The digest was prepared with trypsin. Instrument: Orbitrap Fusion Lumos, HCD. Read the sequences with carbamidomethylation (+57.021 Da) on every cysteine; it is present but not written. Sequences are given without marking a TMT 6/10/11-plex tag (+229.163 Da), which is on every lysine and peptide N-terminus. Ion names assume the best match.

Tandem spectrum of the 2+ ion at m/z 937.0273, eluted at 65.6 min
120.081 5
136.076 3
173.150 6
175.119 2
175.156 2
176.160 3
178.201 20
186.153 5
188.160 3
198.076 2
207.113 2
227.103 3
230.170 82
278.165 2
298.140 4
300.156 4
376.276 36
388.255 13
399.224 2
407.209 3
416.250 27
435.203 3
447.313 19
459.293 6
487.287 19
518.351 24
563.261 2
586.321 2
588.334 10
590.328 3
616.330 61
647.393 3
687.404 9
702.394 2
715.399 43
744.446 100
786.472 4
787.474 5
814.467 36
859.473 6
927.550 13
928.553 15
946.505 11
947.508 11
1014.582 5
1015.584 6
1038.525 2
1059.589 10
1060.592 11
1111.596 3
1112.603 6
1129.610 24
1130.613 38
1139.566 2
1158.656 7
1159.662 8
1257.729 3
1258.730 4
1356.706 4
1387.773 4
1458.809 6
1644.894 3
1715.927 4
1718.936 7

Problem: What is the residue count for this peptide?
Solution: Length: 13 residues.

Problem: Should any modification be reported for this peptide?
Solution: Modifications to report: none.

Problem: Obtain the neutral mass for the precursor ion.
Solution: 1872.040 Da. Working: subtract the proton mass 1.00728 from the m/z, then multiply by 2.

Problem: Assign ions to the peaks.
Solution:
internal PE	227.103
intact tag	230.170
internal PEA	298.140
internal AEV	300.156
y1	376.276
a1	388.255
internal AEVV	399.224
b1	416.250
y2	447.313
a2	459.293
b2	487.287
y3	518.351
a3	588.334
b3	616.330
y4	647.393
a4	687.404
b4	715.399
y5	744.446
a5	786.472
b5	814.467
y6	859.473
b6	927.550
b6 isotope	928.553
y7	946.505
y7 isotope	947.508
b7	1014.582
b7 isotope	1015.584
y8	1059.589
y8 isotope	1060.592
b8-H2O	1111.596
b8	1129.610
y9	1158.656
y9 isotope	1159.662
y10	1257.729

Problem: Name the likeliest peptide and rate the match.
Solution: {"WAEVVLSDPEAAK": "confident, 99%"}

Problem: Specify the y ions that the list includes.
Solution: y1, y2, y3, y4, y5, y6, y7, y8, y9 and y10.